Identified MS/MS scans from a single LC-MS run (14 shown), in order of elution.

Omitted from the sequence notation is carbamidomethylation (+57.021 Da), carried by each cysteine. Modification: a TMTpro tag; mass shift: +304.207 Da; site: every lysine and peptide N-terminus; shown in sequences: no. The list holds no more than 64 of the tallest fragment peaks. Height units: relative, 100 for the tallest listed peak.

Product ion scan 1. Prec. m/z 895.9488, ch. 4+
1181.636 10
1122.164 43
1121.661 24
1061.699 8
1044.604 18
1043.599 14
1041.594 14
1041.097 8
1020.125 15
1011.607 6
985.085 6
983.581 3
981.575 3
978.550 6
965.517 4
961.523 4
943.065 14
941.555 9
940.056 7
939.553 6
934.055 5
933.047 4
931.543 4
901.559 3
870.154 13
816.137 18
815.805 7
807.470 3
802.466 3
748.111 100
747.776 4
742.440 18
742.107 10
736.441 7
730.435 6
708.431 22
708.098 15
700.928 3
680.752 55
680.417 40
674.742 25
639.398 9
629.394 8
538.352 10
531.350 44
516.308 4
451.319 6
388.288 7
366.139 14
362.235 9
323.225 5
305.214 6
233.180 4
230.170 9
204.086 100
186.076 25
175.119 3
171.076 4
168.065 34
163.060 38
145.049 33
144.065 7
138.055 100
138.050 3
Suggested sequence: GPGIKPN[Glycan:HexNAc2Hex7]QTSK at M+1
Estimated probability: 0.90
Calculated monoisotopic mass: 3578.7642 Da
Peak annotations:
mz,ion
138.055,oxonium HexNAc fragment
748.111,Y1+++
204.086,oxonium HexNAc
680.752,Y0+++ isotope
531.350,b5++
1122.164,Y1++ isotope
680.417,Y0+++
168.065,oxonium HexNAc-2H2O
186.076,oxonium HexNAc-H2O
1121.661,Y1++
742.440,b9-H2O++
816.137,Y2+++ isotope
1020.125,Y0++
366.139,oxonium HexHexNAc
538.352,y2+
639.398,y3+
362.235,b1+
629.394,b4+
1061.699,b5+
144.065,oxonium HexNAc fragment
815.805,Y2+++
451.319,y1+
978.550,y6+
305.214,intact tag
516.308,b3+
961.523,y6-NH3+
700.928,b8++

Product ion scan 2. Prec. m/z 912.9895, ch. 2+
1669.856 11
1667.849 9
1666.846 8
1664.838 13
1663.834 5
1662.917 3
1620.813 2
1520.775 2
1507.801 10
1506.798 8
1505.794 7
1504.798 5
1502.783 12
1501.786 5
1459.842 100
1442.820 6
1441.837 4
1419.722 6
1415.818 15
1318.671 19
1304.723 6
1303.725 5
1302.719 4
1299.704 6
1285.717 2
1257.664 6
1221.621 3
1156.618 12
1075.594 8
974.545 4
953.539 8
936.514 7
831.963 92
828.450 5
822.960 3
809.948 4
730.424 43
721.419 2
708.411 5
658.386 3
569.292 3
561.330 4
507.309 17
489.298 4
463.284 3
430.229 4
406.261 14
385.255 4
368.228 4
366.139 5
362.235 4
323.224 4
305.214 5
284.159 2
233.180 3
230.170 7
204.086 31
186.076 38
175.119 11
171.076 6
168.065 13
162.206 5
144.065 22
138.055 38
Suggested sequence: TTPPTTATPIR with O-linked sugar of composition HexNAc1Hex1 (+365.132 Da); the site is not settled
Estimated probability: 0.90
Peak annotations:
mz,ion
1459.842,Y0+
831.963,Y1++
730.424,Y0++
138.055,oxonium HexNAc fragment
186.076,oxonium HexNAc-H2O
204.086,oxonium HexNAc
144.065,oxonium HexNAc fragment
507.309,b2+
406.261,b1+
168.065,oxonium HexNAc-2H2O
175.119,y1+
953.539,y9+
1075.594,b8+
936.514,y9-NH3+
366.139,oxonium HexHexNAc
305.214,intact tag
489.298,b2-H2O+
385.255,y3+
974.545,b7+
368.228,y3-NH3+
569.292,int. PPTTAT
1662.917,Y1+
658.386,y6+
1285.717,b10+

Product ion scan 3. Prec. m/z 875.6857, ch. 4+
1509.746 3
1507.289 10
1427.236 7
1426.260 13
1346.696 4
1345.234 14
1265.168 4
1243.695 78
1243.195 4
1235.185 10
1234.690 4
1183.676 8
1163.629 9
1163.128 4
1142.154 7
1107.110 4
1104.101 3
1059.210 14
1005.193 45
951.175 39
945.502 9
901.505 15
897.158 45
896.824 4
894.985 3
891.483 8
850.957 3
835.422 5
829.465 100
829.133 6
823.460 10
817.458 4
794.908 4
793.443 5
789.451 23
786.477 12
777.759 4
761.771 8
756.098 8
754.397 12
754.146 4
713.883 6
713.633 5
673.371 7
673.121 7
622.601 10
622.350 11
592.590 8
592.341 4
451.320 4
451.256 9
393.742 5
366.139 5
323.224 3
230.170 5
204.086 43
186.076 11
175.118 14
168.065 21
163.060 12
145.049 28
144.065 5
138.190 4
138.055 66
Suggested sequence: LRPDDSKN[Glycan:HexNAc2Hex5]FSIQVR
Estimated probability: 0.90
Calculated monoisotopic mass: 3498.7221 Da
Peak annotations:
mz,ion
829.465,Y1+++
1243.695,Y1++
138.055,oxonium HexNAc fragment
897.158,Y2+++
1005.193,Y4+++
204.086,oxonium HexNAc
951.175,Y3+++
168.065,oxonium HexNAc-2H2O
901.505,b5+
1345.234,Y2++
175.118,y1+
1059.210,Y5+++
1426.260,Y3++
754.397,Y4++++ isotope
786.477,b4+
186.076,oxonium HexNAc-H2O
622.350,Y1++++
622.601,Y1++++ isotope
1507.289,Y4++
451.256,b5++
761.771,Y0+++
673.121,Y2++++
673.371,Y2++++ isotope
1142.154,Y0++
713.883,Y3++++ isotope
366.139,oxonium HexHexNAc
713.633,Y3++++
144.065,oxonium HexNAc fragment
393.742,b4++
754.146,Y4++++

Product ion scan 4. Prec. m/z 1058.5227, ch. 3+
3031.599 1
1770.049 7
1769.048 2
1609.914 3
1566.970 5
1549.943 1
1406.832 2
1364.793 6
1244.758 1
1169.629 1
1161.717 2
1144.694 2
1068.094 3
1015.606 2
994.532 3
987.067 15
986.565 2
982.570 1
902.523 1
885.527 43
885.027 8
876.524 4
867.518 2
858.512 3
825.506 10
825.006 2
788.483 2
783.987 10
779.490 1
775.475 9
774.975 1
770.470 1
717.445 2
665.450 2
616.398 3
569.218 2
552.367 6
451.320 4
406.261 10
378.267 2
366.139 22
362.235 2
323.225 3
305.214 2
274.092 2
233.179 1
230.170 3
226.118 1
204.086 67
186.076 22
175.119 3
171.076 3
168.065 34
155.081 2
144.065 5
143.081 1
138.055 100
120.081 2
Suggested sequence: TPLTANITK with an N-glycan of about 1607 Da, composition not settled
Estimated probability: 0.90
Peak annotations:
mz,ion
138.055,oxonium HexNAc fragment
204.086,oxonium HexNAc
885.527,Y1++
168.065,oxonium HexNAc-2H2O
186.076,oxonium HexNAc-H2O
366.139,oxonium HexHexNAc
987.067,Y2++
406.261,b1+
783.987,Y0++
1770.049,Y1+
552.367,y2+
144.065,oxonium HexNAc fragment
1566.970,Y0+
451.320,y1+
1068.094,Y3++
616.398,b3+
788.483,b5+
305.214,intact tag
717.445,b4+
1161.717,y8+
1015.606,b7+
665.450,y3+
1144.694,y8-NH3+
378.267,a1+
770.470,b5-H2O+
902.523,b6+
779.490,y4+

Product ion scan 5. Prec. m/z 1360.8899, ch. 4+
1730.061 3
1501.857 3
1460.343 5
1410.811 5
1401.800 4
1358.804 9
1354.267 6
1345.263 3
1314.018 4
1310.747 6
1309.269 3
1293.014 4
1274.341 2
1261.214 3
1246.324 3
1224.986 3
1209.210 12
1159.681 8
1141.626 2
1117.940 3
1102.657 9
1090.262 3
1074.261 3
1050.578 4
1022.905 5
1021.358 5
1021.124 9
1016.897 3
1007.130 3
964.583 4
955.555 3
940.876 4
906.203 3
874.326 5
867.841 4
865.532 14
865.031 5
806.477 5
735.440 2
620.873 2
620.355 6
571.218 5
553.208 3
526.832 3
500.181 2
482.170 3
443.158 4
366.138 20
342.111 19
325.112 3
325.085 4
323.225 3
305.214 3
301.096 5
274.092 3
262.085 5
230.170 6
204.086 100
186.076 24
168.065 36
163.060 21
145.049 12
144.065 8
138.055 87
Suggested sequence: TVDKSTGKPTLYN[Glycan:HexNAc2Hex8]VSLVM[Oxidation]SDTAGTCY at M+1
Estimated probability: 0.90
Calculated monoisotopic mass: 5438.5334 Da
Peak annotations:
mz,ion
204.086,oxonium HexNAc
138.055,oxonium HexNAc fragment
168.065,oxonium HexNAc-2H2O
186.076,oxonium HexNAc-H2O
366.138,oxonium HexHexNAc
342.111,y2+
865.532,b8++
1209.210,b14++
1021.124,b11++
1102.657,b12++
1358.804,b17++
144.065,oxonium HexNAc fragment
1159.681,b13++
620.355,b3+
874.326,y8+
262.085,int. TC
806.477,b14+++
1021.358,y9+
571.218,y5+
1314.018,Y1+++
443.158,y3+
964.583,b10++
1309.269,b16++
482.170,y4-H2O+
906.203,b17+++
1246.324,Y0+++
526.832,b4++
305.214,intact tag
553.208,y5-H2O+
1730.061,b8+
620.873,b6++
735.440,b12+++
500.181,y4+

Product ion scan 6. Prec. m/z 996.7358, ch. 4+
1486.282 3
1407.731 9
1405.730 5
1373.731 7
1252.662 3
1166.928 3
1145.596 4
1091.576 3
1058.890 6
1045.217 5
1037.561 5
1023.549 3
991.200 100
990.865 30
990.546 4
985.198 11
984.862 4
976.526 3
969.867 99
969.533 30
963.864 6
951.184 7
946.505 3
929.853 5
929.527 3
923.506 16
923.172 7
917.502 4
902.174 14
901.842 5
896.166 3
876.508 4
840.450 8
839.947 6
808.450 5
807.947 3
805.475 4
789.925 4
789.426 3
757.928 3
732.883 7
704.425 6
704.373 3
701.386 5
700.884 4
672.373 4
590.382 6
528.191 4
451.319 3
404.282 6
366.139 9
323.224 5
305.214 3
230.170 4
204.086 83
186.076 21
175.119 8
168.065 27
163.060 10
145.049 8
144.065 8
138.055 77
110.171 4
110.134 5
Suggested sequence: VSVNTAN[Glycan:HexNAc2Hex5]VTLGPQLM[Oxidation]EVTVYRR
Estimated probability: 0.90
Calculated monoisotopic mass: 3982.9252 Da
Peak annotations:
mz,ion
991.200,Y1+++ isotope
204.086,oxonium HexNAc
138.055,oxonium HexNAc fragment
990.865,Y1+++
168.065,oxonium HexNAc-2H2O
186.076,oxonium HexNAc-H2O
923.506,Y0+++ isotope
366.139,oxonium HexHexNAc
1407.731,y11+
175.119,y1+
144.065,oxonium HexNAc fragment
840.450,y14++ isotope
923.172,Y0+++
732.883,y12++
704.425,b4+
404.282,b1+
590.382,b3+
839.947,y14++
808.450,y14-CH4SO++ isotope
701.386,y12-CH4SO++ isotope
876.508,b6+
789.925,y13++ isotope
700.884,y12-CH4SO++
672.373,y11-CH4SO++
528.191,oxonium Hex2HexNAc
805.475,b5+
990.546,b7+
789.426,y13++
946.505,y16++
807.947,y14-CH4SO++
704.373,y11++
305.214,intact tag
1023.549,y18-H2O++

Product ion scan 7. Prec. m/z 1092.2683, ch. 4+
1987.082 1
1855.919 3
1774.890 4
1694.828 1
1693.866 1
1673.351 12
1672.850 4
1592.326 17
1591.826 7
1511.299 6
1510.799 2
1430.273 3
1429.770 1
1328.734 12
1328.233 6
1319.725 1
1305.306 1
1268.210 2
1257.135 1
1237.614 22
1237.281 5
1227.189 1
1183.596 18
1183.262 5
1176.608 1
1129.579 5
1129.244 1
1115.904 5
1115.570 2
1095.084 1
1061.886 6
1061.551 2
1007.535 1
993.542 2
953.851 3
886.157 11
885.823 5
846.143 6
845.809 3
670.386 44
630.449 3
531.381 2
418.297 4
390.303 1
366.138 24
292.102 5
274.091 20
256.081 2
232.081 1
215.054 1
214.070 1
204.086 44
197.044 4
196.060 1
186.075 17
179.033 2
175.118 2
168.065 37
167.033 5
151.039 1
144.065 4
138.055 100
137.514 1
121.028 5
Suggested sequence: IIVPLNNREN[Glycan:HexNAc4Hex5NeuAc1]ISDPTSPLR
Estimated probability: 0.90
Calculated monoisotopic mass: 4365.0540 Da
Peak annotations:
mz,ion
138.055,oxonium HexNAc fragment
204.086,oxonium HexNAc
670.386,y6+
168.065,oxonium HexNAc-2H2O
366.138,oxonium HexHexNAc
274.091,oxonium NeuAc-H2O
1592.326,Y4++ isotope
186.075,oxonium HexNAc-H2O
1673.351,Y5++ isotope
1328.734,Y1++ isotope
886.157,Y1+++ isotope
1591.826,Y4++
1328.233,Y1++
1061.886,Y4+++ isotope
1511.299,Y3++ isotope
1115.904,Y5+++ isotope
292.102,oxonium NeuAc
885.823,Y1+++
144.065,oxonium HexNAc fragment
1672.850,Y5++
418.297,b1+
630.449,b3+
1430.273,Y2++ isotope
1510.799,Y3++
531.381,b2+
1115.570,Y5+++
1061.551,Y4+++
175.118,y1+
1007.535,Y3+++
390.303,a1+
1429.770,Y2++

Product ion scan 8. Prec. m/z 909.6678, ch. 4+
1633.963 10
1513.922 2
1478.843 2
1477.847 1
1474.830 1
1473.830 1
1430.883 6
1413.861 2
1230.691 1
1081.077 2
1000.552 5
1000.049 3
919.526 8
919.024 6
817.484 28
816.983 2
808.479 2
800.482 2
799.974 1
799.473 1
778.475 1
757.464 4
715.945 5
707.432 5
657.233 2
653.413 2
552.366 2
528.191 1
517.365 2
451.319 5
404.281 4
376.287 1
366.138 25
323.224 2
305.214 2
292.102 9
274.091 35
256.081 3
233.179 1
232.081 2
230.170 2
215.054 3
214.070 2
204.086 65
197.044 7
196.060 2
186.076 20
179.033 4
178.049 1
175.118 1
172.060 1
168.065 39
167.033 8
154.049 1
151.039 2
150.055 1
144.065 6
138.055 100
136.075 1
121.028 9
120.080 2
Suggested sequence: VLN[Glycan:HexNAc4Hex5NeuAc2]FTTK
Estimated probability: 0.90
Calculated monoisotopic mass: 3634.6514 Da
Peak annotations:
mz,ion
138.055,oxonium HexNAc fragment
204.086,oxonium HexNAc
168.065,oxonium HexNAc-2H2O
274.091,oxonium NeuAc-H2O
817.484,Y1++
366.138,oxonium HexHexNAc
186.076,oxonium HexNAc-H2O
1633.963,Y1+
292.102,oxonium NeuAc
919.526,Y2++ isotope
919.024,Y2++
144.065,oxonium HexNAc fragment
1430.883,Y0+
715.945,Y0++
1000.552,Y3++ isotope
451.319,y1+
404.281,b1+
1000.049,Y3++
1081.077,Y4++
517.365,b2+
305.214,intact tag
120.080,immonium F
653.413,y3+
552.366,y2+
800.482,y4+
657.233,oxonium HexHexNAcNeuAc
376.287,a1+
528.191,oxonium Hex2HexNAc
778.475,b4+

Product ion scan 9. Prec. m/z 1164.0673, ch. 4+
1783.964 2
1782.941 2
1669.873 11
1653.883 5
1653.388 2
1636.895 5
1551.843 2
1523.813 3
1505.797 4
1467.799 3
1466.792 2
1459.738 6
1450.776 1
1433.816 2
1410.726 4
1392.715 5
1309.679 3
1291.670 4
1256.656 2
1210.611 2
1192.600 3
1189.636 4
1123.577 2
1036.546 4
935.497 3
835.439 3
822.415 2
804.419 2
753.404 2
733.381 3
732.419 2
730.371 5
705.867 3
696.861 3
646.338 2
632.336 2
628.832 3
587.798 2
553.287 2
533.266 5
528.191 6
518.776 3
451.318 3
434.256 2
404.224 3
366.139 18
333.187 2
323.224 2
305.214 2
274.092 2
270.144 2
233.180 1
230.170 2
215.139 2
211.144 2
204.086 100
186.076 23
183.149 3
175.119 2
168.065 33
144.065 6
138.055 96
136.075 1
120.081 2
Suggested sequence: EANLTSSVTILPLPLQNATVEAGTR with an N-glycan of about 1753 Da, composition not settled, taking the precursor as the M+1 isotope peak
Estimated probability: 0.90
Peak annotations:
mz,ion
204.086,oxonium HexNAc
138.055,oxonium HexNAc fragment
168.065,oxonium HexNAc-2H2O
186.076,oxonium HexNAc-H2O
366.139,oxonium HexHexNAc
144.065,oxonium HexNAc fragment
528.191,oxonium Hex2HexNAc
1653.883,Y2++ isotope
533.266,y5+
1189.636,b9-H2O+
183.149,int. LP-CO
733.381,y7+
404.224,y4+
628.832,y12++
1467.799,y14+ isotope
1466.792,y14+
732.419,b4+
175.119,y1+
804.419,y8+
211.144,int. LP
333.187,y3+
1433.816,b11+
305.214,intact tag
1256.656,y12+
1653.388,Y2++
434.256,b1+
1551.843,Y1++
632.336,y6+
215.139,int. LT

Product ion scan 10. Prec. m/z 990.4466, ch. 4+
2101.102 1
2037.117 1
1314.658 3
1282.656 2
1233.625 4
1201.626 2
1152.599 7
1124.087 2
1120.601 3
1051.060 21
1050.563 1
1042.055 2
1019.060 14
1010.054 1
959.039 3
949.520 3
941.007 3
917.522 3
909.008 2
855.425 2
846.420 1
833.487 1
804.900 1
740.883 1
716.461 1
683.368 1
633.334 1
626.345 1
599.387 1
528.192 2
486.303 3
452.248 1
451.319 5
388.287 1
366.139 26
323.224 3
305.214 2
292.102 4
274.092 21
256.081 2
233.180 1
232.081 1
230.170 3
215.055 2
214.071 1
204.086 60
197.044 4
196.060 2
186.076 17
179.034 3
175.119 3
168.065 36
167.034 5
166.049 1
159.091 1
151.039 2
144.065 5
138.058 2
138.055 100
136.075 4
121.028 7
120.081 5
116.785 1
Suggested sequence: M[Oxidation]IEN[Glycan:HexNAc4Hex5Fuc1NeuAc1]GSLSFLPTLR at M+1
Estimated probability: 0.90
Calculated monoisotopic mass: 3956.7653 Da
Peak annotations:
mz,ion
138.055,oxonium HexNAc fragment
204.086,oxonium HexNAc
168.065,oxonium HexNAc-2H2O
366.139,oxonium HexHexNAc
1051.060,Y1++
274.092,oxonium NeuAc-H2O
186.076,oxonium HexNAc-H2O
144.065,oxonium HexNAc fragment
120.081,immonium F
292.102,oxonium NeuAc
1233.625,Y3++
949.520,Y0++
486.303,y4+
175.119,y1+
1314.658,Y4++
305.214,intact tag
528.192,oxonium Hex2HexNAc
1124.087,Y1+Fuc++
833.487,y7+
2101.102,Y1+
452.248,b1+
599.387,y5+

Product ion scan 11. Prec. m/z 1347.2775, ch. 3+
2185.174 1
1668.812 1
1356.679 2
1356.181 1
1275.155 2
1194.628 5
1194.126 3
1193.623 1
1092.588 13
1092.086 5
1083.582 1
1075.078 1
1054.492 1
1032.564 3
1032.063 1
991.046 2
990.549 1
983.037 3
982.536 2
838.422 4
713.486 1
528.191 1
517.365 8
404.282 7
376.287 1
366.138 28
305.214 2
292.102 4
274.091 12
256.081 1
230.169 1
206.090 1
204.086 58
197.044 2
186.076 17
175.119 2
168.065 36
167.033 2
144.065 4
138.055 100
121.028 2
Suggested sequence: VLPVNVTDYCQLVR carrying about 2060 Da of N-glycan of unsettled composition
Estimated probability: 0.90
Peak annotations:
mz,ion
138.055,oxonium HexNAc fragment
204.086,oxonium HexNAc
168.065,oxonium HexNAc-2H2O
366.138,oxonium HexHexNAc
186.076,oxonium HexNAc-H2O
274.091,oxonium NeuAc-H2O
517.365,b2+
404.282,b1+
1194.628,Y2++ 2nd isotope
1092.086,Y1++
292.102,oxonium NeuAc
144.065,oxonium HexNAc fragment
838.422,y6+
1194.126,Y2++ isotope
175.119,y1+
991.046,Y0++ isotope
305.214,intact tag
376.287,a1+
1193.623,Y2++
528.191,oxonium Hex2HexNAc
713.486,b4+
990.549,Y0++
1054.492,y8+

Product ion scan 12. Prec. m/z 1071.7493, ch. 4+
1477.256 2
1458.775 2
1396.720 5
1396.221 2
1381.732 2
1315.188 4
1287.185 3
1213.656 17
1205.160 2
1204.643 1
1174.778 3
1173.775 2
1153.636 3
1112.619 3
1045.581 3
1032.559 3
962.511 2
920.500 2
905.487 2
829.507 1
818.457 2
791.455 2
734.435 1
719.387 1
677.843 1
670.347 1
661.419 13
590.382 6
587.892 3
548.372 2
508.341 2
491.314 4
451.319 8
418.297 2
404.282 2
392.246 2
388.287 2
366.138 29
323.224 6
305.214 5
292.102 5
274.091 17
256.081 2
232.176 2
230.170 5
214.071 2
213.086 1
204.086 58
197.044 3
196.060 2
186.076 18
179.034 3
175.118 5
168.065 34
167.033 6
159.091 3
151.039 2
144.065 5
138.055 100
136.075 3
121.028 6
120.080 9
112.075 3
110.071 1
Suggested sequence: SVVAPATDGGLN[Glycan:HexNAc4Hex5Fuc1NeuAc1]LTSTFLR at M+1
Estimated probability: 0.90
Calculated monoisotopic mass: 4281.9581 Da
Peak annotations:
mz,ion
138.055,oxonium HexNAc fragment
204.086,oxonium HexNAc
168.065,oxonium HexNAc-2H2O
366.138,oxonium HexHexNAc
186.076,oxonium HexNAc-H2O
274.091,oxonium NeuAc-H2O
1213.656,Y1++
661.419,b4+
120.080,immonium F
590.382,b3+
292.102,oxonium NeuAc
305.214,intact tag
1396.720,Y3++ isotope
175.118,y1+
144.065,oxonium HexNAc fragment
1315.188,Y2++
491.314,b2+
1045.581,b8+
1396.221,Y3++
392.246,b1+
1477.256,Y4++
829.507,b6+

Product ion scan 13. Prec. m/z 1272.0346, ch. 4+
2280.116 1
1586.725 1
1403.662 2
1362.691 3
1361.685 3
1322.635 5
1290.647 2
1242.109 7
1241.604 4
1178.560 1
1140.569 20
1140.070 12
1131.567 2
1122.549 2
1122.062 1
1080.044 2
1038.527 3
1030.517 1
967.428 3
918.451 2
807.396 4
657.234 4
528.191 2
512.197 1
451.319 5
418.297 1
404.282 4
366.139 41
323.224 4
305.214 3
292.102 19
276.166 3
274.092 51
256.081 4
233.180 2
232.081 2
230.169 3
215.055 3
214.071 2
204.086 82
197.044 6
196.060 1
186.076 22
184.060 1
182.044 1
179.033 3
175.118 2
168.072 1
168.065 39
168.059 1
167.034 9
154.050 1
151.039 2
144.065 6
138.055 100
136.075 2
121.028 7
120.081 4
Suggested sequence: VCQDCPLLAPLN[Glycan:HexNAc5Hex6Fuc1NeuAc3]DTR at M+2
Estimated probability: 0.90
Calculated monoisotopic mass: 5082.1044 Da
Peak annotations:
mz,ion
138.055,oxonium HexNAc fragment
204.086,oxonium HexNAc
274.092,oxonium NeuAc-H2O
366.139,oxonium HexHexNAc
168.065,oxonium HexNAc-2H2O
186.076,oxonium HexNAc-H2O
1140.569,Y1++ isotope
292.102,oxonium NeuAc
1140.070,Y1++
1242.109,Y2++ isotope
144.065,oxonium HexNAc fragment
1322.635,Y3++
657.234,oxonium HexHexNAcNeuAc
404.282,b1+
1241.604,Y2++
807.396,b4+
276.166,y2+
1362.691,b9+ isotope
967.428,b5+
305.214,intact tag
1361.685,b9+
1038.527,Y0++
1290.647,b8+
1403.662,Y4++
175.118,y1+
528.191,oxonium Hex2HexNAc
512.197,oxonium HexHexNAcFuc

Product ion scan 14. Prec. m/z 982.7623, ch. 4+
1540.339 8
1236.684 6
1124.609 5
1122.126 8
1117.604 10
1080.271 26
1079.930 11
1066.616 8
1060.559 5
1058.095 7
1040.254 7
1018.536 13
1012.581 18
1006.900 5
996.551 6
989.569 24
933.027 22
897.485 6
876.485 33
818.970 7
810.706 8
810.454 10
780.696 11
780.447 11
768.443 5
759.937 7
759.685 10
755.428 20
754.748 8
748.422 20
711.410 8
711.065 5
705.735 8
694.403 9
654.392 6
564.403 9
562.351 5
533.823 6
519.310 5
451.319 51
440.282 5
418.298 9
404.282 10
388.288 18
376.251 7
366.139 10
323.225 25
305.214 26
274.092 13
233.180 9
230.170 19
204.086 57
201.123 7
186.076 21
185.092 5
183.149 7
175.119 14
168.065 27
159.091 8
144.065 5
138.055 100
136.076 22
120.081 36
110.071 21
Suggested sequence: VDKDLQSLEDILHQVEN[Glycan:HexNAc2Hex3]K
Estimated probability: 0.90
Calculated monoisotopic mass: 3927.0293 Da
Peak annotations:
mz,ion
138.055,oxonium HexNAc fragment
204.086,oxonium HexNAc
451.319,y1+
876.485,b10++
168.065,oxonium HexNAc-2H2O
1080.271,Y1+++
305.214,intact tag
989.569,b12++
933.027,b11++
110.071,immonium H
186.076,oxonium HexNAc-H2O
748.422,b14+++
1012.581,Y0+++
404.282,b1+
366.139,oxonium HexHexNAc
810.454,b9-NH3++
759.685,Y0++++
694.403,y3+
705.735,b13+++
1122.126,b14++
759.937,Y0++++ isotope
1058.095,b13++
818.970,b9++
201.123,int. SL
533.823,b4++
654.392,b6++
144.065,oxonium HexNAc fragment
519.310,b2+

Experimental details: Species sampled: Homo sapiens. Proteolytic enzyme: trypsin. For these measurements the instrument was Orbitrap Exploris 480 and fragmentation was done by HCD.